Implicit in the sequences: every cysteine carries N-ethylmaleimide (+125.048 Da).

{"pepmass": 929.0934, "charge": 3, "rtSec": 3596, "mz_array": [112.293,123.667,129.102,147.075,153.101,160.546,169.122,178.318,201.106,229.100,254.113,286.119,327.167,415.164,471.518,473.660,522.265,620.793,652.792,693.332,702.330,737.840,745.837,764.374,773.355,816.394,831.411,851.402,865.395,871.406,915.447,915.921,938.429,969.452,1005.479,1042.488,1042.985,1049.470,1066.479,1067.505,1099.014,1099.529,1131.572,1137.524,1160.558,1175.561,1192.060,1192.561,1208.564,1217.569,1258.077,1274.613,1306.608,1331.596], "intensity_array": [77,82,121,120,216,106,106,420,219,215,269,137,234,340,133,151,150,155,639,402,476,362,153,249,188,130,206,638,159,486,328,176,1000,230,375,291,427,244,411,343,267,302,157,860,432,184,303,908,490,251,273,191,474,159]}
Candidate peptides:
- SSPMGELFRPDNM[+15.9949]VAAQSSAGNNW[+3.9949]AK (confidence 0.85)
Mods: oxidation on M13 and oxidation to kynurenine on W24
Elemental formula: C116H181N35O41S2
Precursor mass error: -0.4 ppm
Explained intensity: 49%
Backbone bonds with an ion: 14 of 25
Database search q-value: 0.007
Residues whose order the peaks leave open: S1-M4, G5-E6, F8-R9, P10-D11, M13-V14, G21-N22, N23-K26
Labelled peaks: {"y9": 938.429, "y11": 1137.524, "y8": 851.402, "y12": 1208.564, "y19 2+ M+1": 1042.985, "y10": 1066.479, "y6": 693.332, "b9": 1005.479, "internal PMGE": 415.164, "y22 2+": 1192.060, "y19 2+": 1042.488, "b3-H2O": 254.113, "y20 2+": 1099.014, "b11": 1217.569, "y7": 764.374, "y10-NH3": 1049.470, "internal PM-CO": 201.106, "internal PM": 229.100, "b17-NH3 2+": 915.921, "b12": 1331.596, "y4": 522.265, "internal PMG": 286.119, "y1-H2O": 129.102, "a2": 147.075}

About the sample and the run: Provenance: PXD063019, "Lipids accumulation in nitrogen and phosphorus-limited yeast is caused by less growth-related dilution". Species in the dataset: Yarrowia lipolytica and Rhodotorula toruloides. Recorded for this sample: strain: IFO0880; material: cells; method: label-free data-dependent acquisition, Orbitrap Fusion Lumos. The enzyme used for digestion was trypsin. Fragmentation by HCD.